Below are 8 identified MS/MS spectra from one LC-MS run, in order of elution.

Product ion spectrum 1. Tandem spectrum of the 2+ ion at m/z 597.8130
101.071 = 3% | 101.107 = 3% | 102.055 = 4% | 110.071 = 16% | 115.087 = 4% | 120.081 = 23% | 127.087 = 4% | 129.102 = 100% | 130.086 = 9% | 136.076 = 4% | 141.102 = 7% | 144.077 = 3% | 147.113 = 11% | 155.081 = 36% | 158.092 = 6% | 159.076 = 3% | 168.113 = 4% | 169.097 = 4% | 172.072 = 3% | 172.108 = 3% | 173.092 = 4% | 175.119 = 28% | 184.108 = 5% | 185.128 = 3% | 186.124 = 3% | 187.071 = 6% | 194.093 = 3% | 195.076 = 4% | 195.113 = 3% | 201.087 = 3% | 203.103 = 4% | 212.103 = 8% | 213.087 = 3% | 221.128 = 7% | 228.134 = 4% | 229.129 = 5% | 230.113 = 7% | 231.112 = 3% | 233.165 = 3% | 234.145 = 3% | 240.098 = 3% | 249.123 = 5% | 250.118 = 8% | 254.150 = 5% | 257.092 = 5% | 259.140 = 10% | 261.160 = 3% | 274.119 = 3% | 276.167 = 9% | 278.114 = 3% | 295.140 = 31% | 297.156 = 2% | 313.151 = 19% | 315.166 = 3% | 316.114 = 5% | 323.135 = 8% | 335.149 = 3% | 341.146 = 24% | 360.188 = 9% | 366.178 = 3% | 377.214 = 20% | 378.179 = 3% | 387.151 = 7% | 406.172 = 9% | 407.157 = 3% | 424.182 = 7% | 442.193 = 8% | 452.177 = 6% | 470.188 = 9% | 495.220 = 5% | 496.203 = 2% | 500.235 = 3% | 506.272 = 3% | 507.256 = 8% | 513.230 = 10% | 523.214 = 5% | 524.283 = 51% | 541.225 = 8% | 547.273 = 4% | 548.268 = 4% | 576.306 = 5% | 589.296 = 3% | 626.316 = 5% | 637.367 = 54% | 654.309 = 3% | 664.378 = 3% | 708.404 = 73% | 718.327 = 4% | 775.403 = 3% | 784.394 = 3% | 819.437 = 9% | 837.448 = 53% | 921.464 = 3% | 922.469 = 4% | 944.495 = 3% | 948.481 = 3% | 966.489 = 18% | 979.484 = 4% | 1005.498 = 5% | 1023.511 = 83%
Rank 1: [Carbamyl]-KGEEALFTTR [0.99]
Fragment assignments: 101.107 [immonium K] | 102.055 [immonium E] | 120.081 [immonium F] | 158.092 [y1-NH3] | 159.076 [int. GE-CO] | 172.108 [b1] | 173.092 [int. EA-CO] | 175.119 [y1] | 185.128 [int. AL] | 187.071 [int. GE] | 201.087 [int. EA] | 203.103 [int. TT] | 212.103 [b2-NH3] | 221.128 [int. FT-CO] | 229.129 [b2] | 231.112 [int. FT-H2O] | 233.165 [int. LF-CO] | 249.123 [int. FT] | 259.140 [y2-NH3] | 261.160 [int. LF] | 276.167 [y2] | 316.114 [int. GEE] | 341.146 [b3-NH3] | 360.188 [y3-NH3] | 377.214 [y3] | 387.151 [int. GEEA] | 470.188 [b4-NH3] | 506.272 [y4-H2O] | 507.256 [y4-NH3] | 524.283 [y4] | 541.225 [b5-NH3] | 589.296 [p-NH3 2+] | 637.367 [y5] | 654.309 [b6-NH3] | 708.404 [y6] | 819.437 [y7-H2O] | 837.448 [y7] | 948.481 [y8-H2O] | 966.489 [y8] | 1005.498 [y9-H2O] | 1023.511 [y9]

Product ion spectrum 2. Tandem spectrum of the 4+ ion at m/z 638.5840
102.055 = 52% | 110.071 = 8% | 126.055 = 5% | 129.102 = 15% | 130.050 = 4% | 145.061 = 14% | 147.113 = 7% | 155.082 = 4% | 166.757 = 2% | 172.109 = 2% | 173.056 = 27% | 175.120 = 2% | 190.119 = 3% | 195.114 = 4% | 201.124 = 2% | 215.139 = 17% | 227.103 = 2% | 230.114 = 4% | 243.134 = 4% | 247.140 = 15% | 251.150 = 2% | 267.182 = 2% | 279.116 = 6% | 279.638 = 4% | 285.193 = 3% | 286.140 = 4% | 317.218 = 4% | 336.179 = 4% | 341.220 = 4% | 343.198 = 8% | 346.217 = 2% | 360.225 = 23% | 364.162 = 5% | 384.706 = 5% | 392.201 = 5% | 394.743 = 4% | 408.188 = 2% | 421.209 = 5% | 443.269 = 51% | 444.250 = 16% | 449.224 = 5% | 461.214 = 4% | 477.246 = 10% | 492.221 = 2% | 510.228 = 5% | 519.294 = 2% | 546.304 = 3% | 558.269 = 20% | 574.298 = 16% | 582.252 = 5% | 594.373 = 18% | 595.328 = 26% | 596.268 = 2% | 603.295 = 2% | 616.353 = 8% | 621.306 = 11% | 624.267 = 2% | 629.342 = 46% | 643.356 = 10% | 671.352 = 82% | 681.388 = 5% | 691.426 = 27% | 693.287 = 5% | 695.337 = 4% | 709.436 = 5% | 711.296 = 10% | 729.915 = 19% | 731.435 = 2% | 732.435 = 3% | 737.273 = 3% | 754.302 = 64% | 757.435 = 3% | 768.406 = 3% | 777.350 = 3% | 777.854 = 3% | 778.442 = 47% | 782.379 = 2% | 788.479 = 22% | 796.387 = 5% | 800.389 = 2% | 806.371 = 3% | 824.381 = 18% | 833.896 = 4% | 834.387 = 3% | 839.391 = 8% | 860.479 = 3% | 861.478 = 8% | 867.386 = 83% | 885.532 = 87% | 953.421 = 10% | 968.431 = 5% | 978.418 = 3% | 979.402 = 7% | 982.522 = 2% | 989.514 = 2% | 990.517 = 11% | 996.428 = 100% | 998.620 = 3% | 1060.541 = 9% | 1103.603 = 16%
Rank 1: [Carbamyl]-ELSHEDLEPPPEHIPPPPRPPK [0.99]
Fragment assignments: 102.055 [immonium E] | 110.071 [immonium H] | 129.102 [y1-H2O] | 145.061 [a1] | 147.113 [y1] | 173.056 [b1] | 195.114 [int. PP] | 201.124 [int. LS] | 215.139 [int. LE-CO] | 227.103 [int. EP] | 243.134 [int. LE] | 251.150 [int. HI] | 286.140 [b2] | 341.220 [y3] | 346.217 [y6 2+] | 364.162 [int. PEH] | 394.743 [y7 2+] | 421.209 [int. EPPP] | 443.269 [y8 2+] | 461.214 [int. PPEH] | 477.246 [int. PEHI] | 492.221 [b4-H2O] | 510.228 [b4] | 519.294 [y14 3+] | 558.269 [int. PPPEH] | 574.298 [int. PPEHI] | 594.373 [y5] | 671.352 [int. PPPEHI] | 681.388 [y12 2+] | 691.426 [y6] | 729.915 [y13 2+] | 754.302 [b6] | 777.350 [b13 2+] | 777.854 [b13 2+ iso1] | 778.442 [y14 2+] | 788.479 [y7] | 833.896 [b14 2+] | 839.391 [a7] | 867.386 [b7] | 885.532 [y8] | 968.431 [a8] | 978.418 [b8-H2O] | 996.428 [b8] | 998.620 [y9]

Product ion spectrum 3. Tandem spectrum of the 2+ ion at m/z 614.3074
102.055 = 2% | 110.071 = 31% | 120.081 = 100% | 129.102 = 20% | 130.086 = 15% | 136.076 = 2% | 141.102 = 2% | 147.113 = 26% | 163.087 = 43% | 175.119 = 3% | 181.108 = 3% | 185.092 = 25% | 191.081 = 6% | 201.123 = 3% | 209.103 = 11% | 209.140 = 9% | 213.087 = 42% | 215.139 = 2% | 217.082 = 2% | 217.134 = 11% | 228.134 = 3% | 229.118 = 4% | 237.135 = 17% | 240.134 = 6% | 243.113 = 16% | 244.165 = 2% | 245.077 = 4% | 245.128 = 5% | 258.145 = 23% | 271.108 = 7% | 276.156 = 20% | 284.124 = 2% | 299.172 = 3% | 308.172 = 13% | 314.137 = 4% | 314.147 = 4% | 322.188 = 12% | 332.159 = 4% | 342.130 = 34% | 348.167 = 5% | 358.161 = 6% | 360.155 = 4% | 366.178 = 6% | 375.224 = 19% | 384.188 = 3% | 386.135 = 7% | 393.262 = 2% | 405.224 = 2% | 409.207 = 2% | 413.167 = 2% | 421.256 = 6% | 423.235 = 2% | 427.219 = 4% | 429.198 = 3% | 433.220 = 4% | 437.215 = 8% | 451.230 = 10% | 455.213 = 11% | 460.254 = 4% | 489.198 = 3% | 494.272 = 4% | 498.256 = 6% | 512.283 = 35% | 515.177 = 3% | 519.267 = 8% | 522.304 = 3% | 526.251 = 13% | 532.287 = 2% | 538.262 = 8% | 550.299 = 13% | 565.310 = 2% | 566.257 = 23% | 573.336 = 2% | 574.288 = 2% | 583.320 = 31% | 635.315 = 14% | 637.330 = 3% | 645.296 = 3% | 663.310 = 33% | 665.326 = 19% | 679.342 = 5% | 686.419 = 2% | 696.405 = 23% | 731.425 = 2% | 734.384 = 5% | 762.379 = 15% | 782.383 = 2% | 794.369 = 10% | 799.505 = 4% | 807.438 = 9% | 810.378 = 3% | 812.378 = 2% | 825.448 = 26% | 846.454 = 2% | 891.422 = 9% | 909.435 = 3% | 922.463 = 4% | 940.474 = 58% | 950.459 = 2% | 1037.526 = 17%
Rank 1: [Carbamyl]-FPDELAHVEK [0.99]
Fragment assignments: 102.055 [immonium E] | 110.071 [immonium H] | 120.081 [immonium F] | 129.102 [y1-H2O] | 130.086 [y1-NH3] | 147.113 [y1] | 163.087 [a1] | 181.108 [int. AH-CO] | 185.092 [int. PD-CO] | 191.081 [b1] | 201.123 [int. VE-CO] | 209.103 [int. AH] | 209.140 [int. HV-CO] | 213.087 [int. PD] | 217.082 [int. DE-CO] | 229.118 [int. VE] | 237.135 [int. HV] | 245.077 [int. DE] | 258.145 [y2-H2O] | 276.156 [y2] | 308.172 [int. AHV] | 322.188 [int. LAH] | 342.130 [int. PDE] | 348.167 [int. HVE-H2O] | 358.161 [int. DEL] | 366.178 [int. HVE] | 375.224 [y3] | 421.256 [int. LAHV] | 429.198 [int. DELA] | 437.215 [int. AHVE] | 451.230 [int. ELAH] | 455.213 [int. PDEL] | 494.272 [y4-H2O] | 512.283 [y4] | 519.267 [y9 2+] | 526.251 [int. PDELA] | 565.310 [y5-H2O] | 583.320 [y5] | 663.310 [int. PDELAH] | 696.405 [y6] | 807.438 [y7-H2O] | 825.448 [y7] | 922.463 [y8-H2O] | 940.474 [y8] | 1037.526 [y9]

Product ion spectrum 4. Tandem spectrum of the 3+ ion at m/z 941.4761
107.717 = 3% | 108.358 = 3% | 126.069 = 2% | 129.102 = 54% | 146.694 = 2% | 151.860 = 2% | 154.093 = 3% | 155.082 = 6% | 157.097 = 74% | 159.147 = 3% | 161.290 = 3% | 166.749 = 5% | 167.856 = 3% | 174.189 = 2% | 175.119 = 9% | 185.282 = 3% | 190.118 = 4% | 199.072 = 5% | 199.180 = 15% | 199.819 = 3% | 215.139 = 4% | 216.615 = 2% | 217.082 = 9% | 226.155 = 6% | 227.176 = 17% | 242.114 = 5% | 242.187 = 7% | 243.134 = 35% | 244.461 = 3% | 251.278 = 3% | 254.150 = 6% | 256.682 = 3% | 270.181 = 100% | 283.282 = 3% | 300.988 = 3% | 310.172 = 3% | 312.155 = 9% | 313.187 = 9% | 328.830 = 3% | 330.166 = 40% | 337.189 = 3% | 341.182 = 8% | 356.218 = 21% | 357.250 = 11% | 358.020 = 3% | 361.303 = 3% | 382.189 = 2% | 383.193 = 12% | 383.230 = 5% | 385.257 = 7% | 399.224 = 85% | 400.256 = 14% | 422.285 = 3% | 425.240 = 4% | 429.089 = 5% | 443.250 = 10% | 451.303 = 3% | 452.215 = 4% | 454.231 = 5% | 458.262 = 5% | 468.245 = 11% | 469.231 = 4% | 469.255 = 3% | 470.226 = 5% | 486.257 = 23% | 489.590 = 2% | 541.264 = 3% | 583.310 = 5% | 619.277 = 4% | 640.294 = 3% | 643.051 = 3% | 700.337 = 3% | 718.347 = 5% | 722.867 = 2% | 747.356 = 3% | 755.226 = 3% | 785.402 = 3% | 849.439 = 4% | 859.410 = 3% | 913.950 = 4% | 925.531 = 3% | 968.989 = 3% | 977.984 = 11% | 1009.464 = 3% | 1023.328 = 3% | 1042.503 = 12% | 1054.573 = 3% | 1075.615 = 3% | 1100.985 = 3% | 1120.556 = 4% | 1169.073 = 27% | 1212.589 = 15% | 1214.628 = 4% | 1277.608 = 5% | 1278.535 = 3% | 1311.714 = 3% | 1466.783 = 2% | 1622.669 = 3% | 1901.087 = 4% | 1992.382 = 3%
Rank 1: [Carbamyl]-LLESPGVEAGEGEAEKEEAGAQGRPLR [0.99]
Fragment assignments: 129.102 [a1] | 155.082 [int. PG] | 157.097 [b1] | 175.119 [y1] | 199.072 [int. ES-H2O] | 215.139 [int. LE-CO] | 217.082 [int. ES] | 242.114 [int. SPG] | 242.187 [a2] | 243.134 [int. LE] | 254.150 [int. PGV] | 270.181 [b2] | 312.155 [int. LES-H2O] | 330.166 [int. LES] | 341.182 [int. SPGV] | 383.193 [int. PGVE] | 385.257 [y3] | 399.224 [b3] | 454.231 [int. PGVEA] | 458.262 [a4] | 468.245 [b4-H2O] | 486.257 [b4] | 583.310 [b5] | 849.439 [y16 2+] | 913.950 [y17 2+] | 925.531 [y9] | 977.984 [y19 2+] | 1042.503 [y20 2+] | 1054.573 [y10] | 1120.556 [y22 2+] | 1169.073 [y23 2+] | 1212.589 [y24 2+] | 1311.714 [y12]

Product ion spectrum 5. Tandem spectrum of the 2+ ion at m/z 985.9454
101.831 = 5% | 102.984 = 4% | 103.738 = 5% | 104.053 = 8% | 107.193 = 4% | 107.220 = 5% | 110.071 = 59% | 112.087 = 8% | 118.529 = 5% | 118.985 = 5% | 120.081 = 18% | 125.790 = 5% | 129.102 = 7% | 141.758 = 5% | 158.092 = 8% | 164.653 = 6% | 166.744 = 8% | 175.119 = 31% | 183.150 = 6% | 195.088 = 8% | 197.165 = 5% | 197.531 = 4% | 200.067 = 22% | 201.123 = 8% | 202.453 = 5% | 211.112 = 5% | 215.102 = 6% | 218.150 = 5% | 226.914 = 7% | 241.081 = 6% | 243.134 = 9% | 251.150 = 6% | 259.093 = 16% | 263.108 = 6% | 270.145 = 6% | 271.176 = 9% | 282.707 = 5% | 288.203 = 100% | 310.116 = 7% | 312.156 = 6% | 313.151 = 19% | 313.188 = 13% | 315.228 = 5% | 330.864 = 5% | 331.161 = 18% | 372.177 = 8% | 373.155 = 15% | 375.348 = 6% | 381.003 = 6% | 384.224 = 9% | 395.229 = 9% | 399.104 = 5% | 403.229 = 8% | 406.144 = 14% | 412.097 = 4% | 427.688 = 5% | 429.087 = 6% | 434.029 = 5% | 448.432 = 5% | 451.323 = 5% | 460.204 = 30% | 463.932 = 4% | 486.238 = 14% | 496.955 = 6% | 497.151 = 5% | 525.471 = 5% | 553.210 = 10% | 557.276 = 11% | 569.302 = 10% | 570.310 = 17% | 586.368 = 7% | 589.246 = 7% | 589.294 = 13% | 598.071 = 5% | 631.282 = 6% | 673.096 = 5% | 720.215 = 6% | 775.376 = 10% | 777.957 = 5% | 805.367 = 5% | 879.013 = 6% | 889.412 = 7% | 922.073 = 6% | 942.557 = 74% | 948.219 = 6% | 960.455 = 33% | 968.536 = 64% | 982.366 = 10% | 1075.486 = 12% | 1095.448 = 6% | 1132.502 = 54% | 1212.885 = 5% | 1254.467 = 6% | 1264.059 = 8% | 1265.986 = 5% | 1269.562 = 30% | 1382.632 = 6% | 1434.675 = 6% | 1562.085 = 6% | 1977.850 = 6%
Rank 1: [Carbamyl]-SSLEELHGDANWGEDLR [0.99]
Fragment assignments: 110.071 [immonium H] | 112.087 [immonium R-NH3] | 158.092 [y1-NH3] | 175.119 [y1] | 195.088 [int. HG] | 200.067 [b2-H2O] | 201.123 [int. SL] | 241.081 [int. EE-H2O] | 243.134 [int. LE] | 251.150 [int. LH] | 259.093 [int. EE] | 271.176 [y2-NH3] | 288.203 [y2] | 310.116 [int. HGD] | 313.151 [b3-H2O] | 331.161 [b3] | 372.177 [int. LEE] | 403.229 [y3] | 460.204 [b4] | 589.246 [b5] | 589.294 [y5] | 775.376 [y6] | 889.412 [y7] | 960.455 [y8] | 1075.486 [y9] | 1132.502 [y10] | 1269.562 [y11]

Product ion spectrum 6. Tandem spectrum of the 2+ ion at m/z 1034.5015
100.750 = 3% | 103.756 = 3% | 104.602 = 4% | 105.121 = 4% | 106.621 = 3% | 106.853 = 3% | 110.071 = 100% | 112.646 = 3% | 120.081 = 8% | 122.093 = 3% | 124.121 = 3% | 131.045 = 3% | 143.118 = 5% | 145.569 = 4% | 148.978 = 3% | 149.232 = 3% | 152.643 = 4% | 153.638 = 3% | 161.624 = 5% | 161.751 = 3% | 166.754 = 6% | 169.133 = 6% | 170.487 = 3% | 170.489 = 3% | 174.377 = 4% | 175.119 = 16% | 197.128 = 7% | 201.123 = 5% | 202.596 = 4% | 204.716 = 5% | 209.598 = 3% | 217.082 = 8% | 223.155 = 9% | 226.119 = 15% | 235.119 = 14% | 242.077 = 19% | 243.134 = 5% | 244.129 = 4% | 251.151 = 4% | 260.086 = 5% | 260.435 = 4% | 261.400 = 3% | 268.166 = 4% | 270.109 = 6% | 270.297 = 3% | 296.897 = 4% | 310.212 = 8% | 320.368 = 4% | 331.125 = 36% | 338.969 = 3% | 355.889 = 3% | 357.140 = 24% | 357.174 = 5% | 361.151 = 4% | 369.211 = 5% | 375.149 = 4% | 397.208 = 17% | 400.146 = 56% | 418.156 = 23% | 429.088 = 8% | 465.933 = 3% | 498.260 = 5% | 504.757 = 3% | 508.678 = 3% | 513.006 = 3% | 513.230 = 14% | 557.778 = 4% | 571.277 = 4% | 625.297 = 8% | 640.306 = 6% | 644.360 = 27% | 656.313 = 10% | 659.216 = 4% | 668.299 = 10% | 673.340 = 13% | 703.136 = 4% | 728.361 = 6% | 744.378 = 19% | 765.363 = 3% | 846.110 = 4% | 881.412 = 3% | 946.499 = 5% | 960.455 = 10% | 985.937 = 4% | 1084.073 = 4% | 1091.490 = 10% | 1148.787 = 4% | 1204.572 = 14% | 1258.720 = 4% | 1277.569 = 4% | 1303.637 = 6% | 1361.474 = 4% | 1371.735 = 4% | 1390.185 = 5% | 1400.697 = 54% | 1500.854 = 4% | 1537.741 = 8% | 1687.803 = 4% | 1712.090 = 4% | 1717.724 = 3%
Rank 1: [Carbamyl]-SEASLHPVLMSEAPWNTR [0.99]
Fragment assignments: 110.071 [immonium H] | 131.045 [b1] | 169.133 [int. PV-CO] | 175.119 [y1] | 197.128 [int. PV] | 201.123 [int. SL] | 217.082 [int. SE] | 223.155 [int. LH-CO] | 235.119 [int. HP] | 242.077 [b2-H2O] | 251.151 [int. LH] | 260.086 [b2] | 310.212 [int. PVL] | 331.125 [b3] | 400.146 [b4-H2O] | 418.156 [b4] | 513.230 [b5-H2O] | 640.306 [a6] | 656.313 [y5-NH3] | 668.299 [b6] | 673.340 [y5] | 744.378 [y6] | 960.455 [y8] | 1091.490 [y9] | 1204.572 [y10] | 1303.637 [y11] | 1400.697 [y12] | 1537.741 [y13]

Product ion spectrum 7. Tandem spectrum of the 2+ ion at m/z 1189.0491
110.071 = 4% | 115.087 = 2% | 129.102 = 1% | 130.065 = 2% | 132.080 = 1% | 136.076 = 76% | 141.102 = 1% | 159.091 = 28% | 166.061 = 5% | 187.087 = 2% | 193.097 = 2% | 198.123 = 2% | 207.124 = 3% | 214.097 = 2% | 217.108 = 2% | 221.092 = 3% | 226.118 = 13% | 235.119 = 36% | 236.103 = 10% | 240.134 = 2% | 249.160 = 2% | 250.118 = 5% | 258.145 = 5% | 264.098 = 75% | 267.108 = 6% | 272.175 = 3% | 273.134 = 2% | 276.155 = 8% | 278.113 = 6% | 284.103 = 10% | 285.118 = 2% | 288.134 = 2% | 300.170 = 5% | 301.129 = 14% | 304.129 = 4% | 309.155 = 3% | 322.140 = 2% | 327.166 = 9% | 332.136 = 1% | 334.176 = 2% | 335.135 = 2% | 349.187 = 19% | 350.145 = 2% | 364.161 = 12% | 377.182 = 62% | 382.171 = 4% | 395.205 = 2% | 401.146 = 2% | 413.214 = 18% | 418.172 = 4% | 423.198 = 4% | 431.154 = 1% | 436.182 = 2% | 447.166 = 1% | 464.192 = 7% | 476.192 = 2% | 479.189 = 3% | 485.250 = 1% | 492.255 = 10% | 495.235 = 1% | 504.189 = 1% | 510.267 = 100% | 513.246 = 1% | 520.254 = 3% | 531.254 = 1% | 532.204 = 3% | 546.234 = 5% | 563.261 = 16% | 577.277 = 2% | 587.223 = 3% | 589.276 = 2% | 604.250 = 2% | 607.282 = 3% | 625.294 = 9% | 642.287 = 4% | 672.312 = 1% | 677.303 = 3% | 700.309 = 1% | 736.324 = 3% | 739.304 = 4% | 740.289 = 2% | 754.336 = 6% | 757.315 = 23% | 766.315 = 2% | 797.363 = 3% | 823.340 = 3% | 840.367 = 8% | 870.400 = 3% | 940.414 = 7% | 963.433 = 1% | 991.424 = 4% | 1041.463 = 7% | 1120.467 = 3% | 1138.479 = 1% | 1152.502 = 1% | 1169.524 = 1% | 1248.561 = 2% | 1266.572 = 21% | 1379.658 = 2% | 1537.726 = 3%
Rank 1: [Carbamyl]-GYIWNYGTLPQTWEDPHEK [0.99]
Fragment assignments: 110.071 [immonium H] | 129.102 [y1-H2O] | 136.076 [immonium Y] | 159.091 [immonium W] | 193.097 [int. YG-CO] | 198.123 [int. PQ-CO] | 207.124 [int. PH-CO] | 221.092 [int. YG] | 226.118 [int. PQ] | 235.119 [int. PH] | 236.103 [a2] | 250.118 [int. NY-CO] | 258.145 [y2-H2O] | 264.098 [b2] | 267.108 [int. HE] | 272.175 [int. IW-CO] | 273.134 [int. WN-CO] | 276.155 [y2] | 278.113 [int. NY] | 288.134 [int. TW] | 300.170 [int. IW] | 301.129 [int. WN] | 304.129 [int. YGT-H2O] | 309.155 [int. PQT-H2O] | 322.140 [int. YGT] | 327.166 [int. PQT] | 335.135 [int. NYG] | 349.187 [a3] | 350.145 [int. DPH] | 364.161 [int. PHE] | 377.182 [b3] | 395.205 [y3-H2O] | 413.214 [y3] | 431.154 [int. WED] | 436.182 [int. NYGT] | 464.192 [int. WNY] | 479.189 [int. EDPH] | 492.255 [y4-H2O] | 510.267 [y4] | 513.246 [int. PQTW] | 532.204 [int. TWED] | 563.261 [b4] | 577.277 [int. YIWN] | 607.282 [y5-H2O] | 625.294 [y5] | 642.287 [int. PQTWE] | 677.303 [b5] | 736.324 [y6-H2O] | 754.336 [y6] | 757.315 [int. PQTWED] | 823.340 [b6-NH3] | 840.367 [b6] | 940.414 [y7] | 1041.463 [y8] | 1152.502 [y9-NH3] | 1169.524 [y9] | 1248.561 [y10-H2O] | 1266.572 [y10] | 1379.658 [y11] | 1537.726 [y13]

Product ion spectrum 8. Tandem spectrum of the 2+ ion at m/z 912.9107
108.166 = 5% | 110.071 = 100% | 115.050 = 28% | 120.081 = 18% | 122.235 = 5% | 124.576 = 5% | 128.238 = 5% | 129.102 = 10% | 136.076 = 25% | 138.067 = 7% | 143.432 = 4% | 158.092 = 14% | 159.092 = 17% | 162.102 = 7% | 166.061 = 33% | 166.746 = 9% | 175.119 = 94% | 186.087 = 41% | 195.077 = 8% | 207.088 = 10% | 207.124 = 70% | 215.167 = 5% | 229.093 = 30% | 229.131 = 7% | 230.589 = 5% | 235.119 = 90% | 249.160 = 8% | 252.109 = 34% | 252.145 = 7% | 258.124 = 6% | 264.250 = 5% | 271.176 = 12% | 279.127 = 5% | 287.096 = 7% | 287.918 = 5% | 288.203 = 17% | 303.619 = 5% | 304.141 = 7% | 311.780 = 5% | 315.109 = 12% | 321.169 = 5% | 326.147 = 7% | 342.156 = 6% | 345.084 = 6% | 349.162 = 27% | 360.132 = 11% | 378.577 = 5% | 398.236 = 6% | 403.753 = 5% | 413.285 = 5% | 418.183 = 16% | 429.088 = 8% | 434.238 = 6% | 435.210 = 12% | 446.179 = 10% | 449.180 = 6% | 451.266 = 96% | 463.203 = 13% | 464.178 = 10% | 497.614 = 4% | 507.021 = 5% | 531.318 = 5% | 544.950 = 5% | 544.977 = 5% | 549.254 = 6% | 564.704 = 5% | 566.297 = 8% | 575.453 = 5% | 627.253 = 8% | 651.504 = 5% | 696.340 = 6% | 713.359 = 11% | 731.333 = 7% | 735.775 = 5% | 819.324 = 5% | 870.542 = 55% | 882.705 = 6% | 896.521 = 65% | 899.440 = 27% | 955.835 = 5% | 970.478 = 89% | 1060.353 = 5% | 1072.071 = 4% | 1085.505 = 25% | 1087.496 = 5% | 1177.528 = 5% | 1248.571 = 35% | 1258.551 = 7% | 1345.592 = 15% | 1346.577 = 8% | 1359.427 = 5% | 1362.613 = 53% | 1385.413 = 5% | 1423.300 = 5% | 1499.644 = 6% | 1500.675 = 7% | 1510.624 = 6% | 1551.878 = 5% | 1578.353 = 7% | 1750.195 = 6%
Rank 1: [Carbamyl]-ANPHNYDAWFDYLR [0.99]
Fragment assignments: 110.071 [immonium H] | 115.050 [b1] | 120.081 [immonium F] | 136.076 [immonium Y] | 158.092 [y1-NH3] | 159.092 [immonium W] | 175.119 [y1] | 207.124 [int. PH-CO] | 229.093 [b2] | 235.119 [int. PH] | 252.109 [int. HN] | 258.124 [int. AW] | 271.176 [y2-NH3] | 288.203 [y2] | 326.147 [b3] | 349.162 [int. NPH] | 434.238 [y3-NH3] | 435.210 [a4] | 446.179 [b4-NH3] | 449.180 [int. WFD] | 451.266 [y3] | 463.203 [b4] | 464.178 [int. NYDA] | 566.297 [y4] | 627.253 [int. PHNYD] | 696.340 [y5-NH3] | 713.359 [y5] | 899.440 [y6] | 970.478 [y7] | 1085.505 [y8] | 1248.571 [y9] | 1345.592 [y10-NH3] | 1362.613 [y10]

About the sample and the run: Sample origin: Homo sapiens. Recorded for this sample: clinical group: histologically normal; time: adult; material: CD4+ T cells; extract: basic reversed-phase peptide fractionation; method: basic reversed-phase fractionation, LTQ Orbitrap Velos; fraction: 19. Enzyme used for proteolysis: trypsin. Fragment ions were generated by HCD.